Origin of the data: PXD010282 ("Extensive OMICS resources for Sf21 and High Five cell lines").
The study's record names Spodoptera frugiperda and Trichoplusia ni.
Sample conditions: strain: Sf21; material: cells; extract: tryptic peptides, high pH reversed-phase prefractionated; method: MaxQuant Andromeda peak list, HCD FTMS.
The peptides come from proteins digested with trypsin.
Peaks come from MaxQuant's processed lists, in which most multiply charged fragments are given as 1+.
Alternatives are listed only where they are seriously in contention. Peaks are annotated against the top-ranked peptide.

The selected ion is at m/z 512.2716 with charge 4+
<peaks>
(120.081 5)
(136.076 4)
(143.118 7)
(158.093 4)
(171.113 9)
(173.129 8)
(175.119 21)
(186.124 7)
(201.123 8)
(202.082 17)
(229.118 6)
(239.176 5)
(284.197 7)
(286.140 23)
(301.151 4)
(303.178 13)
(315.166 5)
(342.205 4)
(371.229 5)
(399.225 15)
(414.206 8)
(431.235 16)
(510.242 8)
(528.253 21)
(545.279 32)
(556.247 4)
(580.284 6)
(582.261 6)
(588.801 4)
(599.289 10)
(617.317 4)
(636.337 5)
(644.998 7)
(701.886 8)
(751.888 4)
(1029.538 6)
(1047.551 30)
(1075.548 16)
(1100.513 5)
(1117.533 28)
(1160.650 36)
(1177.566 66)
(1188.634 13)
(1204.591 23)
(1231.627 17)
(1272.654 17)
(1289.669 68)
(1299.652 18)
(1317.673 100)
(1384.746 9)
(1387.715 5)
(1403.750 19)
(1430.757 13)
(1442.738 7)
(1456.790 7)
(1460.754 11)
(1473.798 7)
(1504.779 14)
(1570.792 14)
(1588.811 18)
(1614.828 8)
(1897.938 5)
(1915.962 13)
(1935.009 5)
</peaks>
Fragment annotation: none made
Call: none found
Neutral mass: 2045.057 Da